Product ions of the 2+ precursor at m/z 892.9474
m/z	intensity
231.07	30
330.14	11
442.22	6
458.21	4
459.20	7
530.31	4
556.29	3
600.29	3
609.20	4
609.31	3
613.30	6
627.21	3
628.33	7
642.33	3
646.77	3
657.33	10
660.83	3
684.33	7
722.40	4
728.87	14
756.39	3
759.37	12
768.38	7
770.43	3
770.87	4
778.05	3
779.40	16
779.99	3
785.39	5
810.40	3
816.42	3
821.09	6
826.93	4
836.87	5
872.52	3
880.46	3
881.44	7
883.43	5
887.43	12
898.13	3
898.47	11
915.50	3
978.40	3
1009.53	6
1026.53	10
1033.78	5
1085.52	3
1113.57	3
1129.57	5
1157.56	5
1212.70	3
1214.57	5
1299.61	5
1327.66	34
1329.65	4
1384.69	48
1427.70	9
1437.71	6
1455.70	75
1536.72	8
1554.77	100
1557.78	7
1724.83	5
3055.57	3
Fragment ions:
1554.77	b16
1455.70	b15
1384.69	b14
1327.66	b13
887.43	y9
759.37	y8
898.47	b9
1026.53	b10
1557.78	y16
684.33	b7
628.33	y7
881.44	b9-NH3
1437.71	b15-H2O
613.30	b6
1157.56	b11
1129.57	a11
1214.57	b12
785.39	b8
880.46	b9-H2O
Possible peptides:
1) NLVDNGATLQMGIGAVPD (very strong)
PTMs: none
Theoretical neutral mass: 1783.8774 Da
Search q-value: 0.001
Observed mass: 1783.880 Da

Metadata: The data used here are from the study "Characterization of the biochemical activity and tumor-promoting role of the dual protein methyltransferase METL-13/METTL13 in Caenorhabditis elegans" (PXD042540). Organism: Caenorhabditis elegans. Protein cleavage by Glu-C.